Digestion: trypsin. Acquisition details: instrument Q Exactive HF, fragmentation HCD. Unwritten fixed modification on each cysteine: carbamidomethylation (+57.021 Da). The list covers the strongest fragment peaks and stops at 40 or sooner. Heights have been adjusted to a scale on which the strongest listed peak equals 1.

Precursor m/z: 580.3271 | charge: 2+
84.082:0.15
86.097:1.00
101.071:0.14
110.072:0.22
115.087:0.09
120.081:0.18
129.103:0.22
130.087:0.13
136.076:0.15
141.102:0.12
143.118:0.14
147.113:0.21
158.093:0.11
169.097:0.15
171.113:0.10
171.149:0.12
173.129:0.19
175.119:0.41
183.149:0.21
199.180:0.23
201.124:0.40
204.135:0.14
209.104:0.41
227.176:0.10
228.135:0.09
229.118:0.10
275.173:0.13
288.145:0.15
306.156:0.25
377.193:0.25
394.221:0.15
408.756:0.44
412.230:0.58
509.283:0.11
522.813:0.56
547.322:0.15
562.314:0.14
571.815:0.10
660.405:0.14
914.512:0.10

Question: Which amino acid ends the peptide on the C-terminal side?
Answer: Arginine, R.

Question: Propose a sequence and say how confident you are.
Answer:
#1 DLDRIATSLR | 99%

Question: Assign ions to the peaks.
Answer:
| m/z | ion |
|---|---|
| 175.119 | y1 |
| 547.322 | y5 |
| 660.405 | y6 |
| 408.756 | y7 2+ |
| 522.813 | y9 2+ |
| 229.118 | b2 |
| 158.093 | y1-NH3 |
| 914.512 | y8-NH3 |
| 201.124 | a2 |
| 571.815 | precursor-NH3 2+ |
| 86.097 | Imm-L/I |

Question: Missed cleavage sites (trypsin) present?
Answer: Uncut after R4; total 1.

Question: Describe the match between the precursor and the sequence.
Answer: The m/z should be 580.3251 in theory, so the error is +3.4 ppm.

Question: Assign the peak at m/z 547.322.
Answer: That's y5 at m/z 547.322, in other words the last 5 residues (ATSLR), charge 1+.